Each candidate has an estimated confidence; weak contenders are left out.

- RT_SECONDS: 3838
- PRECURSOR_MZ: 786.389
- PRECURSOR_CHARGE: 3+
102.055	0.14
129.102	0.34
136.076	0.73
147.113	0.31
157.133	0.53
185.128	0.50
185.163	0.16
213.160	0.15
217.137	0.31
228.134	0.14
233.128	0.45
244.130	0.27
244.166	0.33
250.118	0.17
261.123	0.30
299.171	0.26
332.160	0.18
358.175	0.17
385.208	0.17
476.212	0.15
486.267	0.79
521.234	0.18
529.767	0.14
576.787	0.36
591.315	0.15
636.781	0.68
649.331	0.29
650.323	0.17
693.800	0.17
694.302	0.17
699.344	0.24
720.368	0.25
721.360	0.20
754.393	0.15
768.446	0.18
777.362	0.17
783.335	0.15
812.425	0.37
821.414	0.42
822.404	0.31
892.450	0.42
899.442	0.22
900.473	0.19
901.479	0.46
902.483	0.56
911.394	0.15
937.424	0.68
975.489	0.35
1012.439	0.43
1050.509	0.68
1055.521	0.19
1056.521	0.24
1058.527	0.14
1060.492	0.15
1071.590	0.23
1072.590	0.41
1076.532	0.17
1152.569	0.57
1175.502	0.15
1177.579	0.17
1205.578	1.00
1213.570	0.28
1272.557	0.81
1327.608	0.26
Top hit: AGADRVELYTEPYATAYPQNK
Confidence: almost certain
Close rivals: -
PTMs: none
Chemical formula: C105H157N27O35
Calculated mass: 2356.1335 Da
Intensity explained: 40%
Backbone bonds with an ion: 12 of 20
Fragment ions: 102.055 immonium E, 129.102 y1-H2O, 136.076 immonium Y, 147.113 y1, 244.130 y2-NH3, 332.160 internal-PYA, 486.267 y4, 529.767 b10-H2O^2, 576.787 y10^2, 649.331 y5, 699.344 b7, 720.368 y6, 812.425 b8, 821.414 y7, 892.450 y8, 975.489 b9, 1055.521 y9, 1056.521 y9 isotope, 1058.527 b10-H2O, 1076.532 b10, 1152.569 y10, 1177.579 a11, 1205.578 b11
Probably mixed in: ALNPYTQNDEFMK, 2+, precursor 785.87. Ions: 185.128 b2, 299.171 b3, 783.335 y6, 911.394 y7, 1012.439 y8, 1175.502 y9, 1272.557 y10

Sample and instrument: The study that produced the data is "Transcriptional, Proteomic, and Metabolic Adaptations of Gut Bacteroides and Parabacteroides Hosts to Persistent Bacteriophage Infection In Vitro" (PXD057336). Enzymatic digestion was performed using trypsin. Instrument: Orbitrap Exploris 480, HCD.